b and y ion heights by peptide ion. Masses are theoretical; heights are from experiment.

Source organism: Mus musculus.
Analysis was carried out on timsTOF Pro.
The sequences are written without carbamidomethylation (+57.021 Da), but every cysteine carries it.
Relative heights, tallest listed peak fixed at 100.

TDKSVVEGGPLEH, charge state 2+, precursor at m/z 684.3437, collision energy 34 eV
(345.177,39) [b3]
(432.209,98) [b4]
(531.277,39) [b5]
(552.278,100) [y5]
(609.299,61) [y6]
(630.346,55) [b6]
(738.342,88) [y7]
(759.388,35) [b7]
(837.410,87) [y8]
(936.479,61) [y9]
(1023.511,24) [y10]

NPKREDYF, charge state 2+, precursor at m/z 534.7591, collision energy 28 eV
(329.150,61) [y2]
(340.198,21) [b3]
(444.177,42) [y3]
(729.320,78) [y5]
(740.369,66) [b6]
(857.415,100) [y6]
(903.432,59) [b7]
(954.468,55) [y7]

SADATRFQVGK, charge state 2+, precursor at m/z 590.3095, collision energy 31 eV
(303.203,60) [y3]
(431.261,49) [y4]
(446.188,44) [b5]
(578.330,40) [y5]
(734.431,42) [y6]
(749.358,31) [b7]
(835.478,44) [y7]
(877.416,100) [b8]
(906.516,35) [y8]
(976.485,24) [b9]
(1021.543,36) [y9]
(1033.506,32) [b10]
(1092.580,40) [y10]

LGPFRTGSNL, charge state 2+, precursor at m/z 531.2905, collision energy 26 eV
(390.198,25) [y4]
(415.234,52) [b4]
(491.246,49) [y5]
(571.335,61) [b5]
(647.347,57) [y6]
(672.383,30) [b6]
(729.404,13) [b7]
(794.416,58) [y7]
(816.436,62) [b8]
(891.468,86) [y8]
(930.479,95) [b9]
(948.490,100) [y9]

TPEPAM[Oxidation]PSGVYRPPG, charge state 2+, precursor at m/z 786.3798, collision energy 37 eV
(328.150,100) [b3]
(426.246,37) [y4]
(496.240,51) [b5]
(589.309,41) [y5]
(643.276,75) [b6]
(745.399,33) [y7]
(832.431,33) [y8]
(929.484,45) [y9]
(983.450,38) [b10]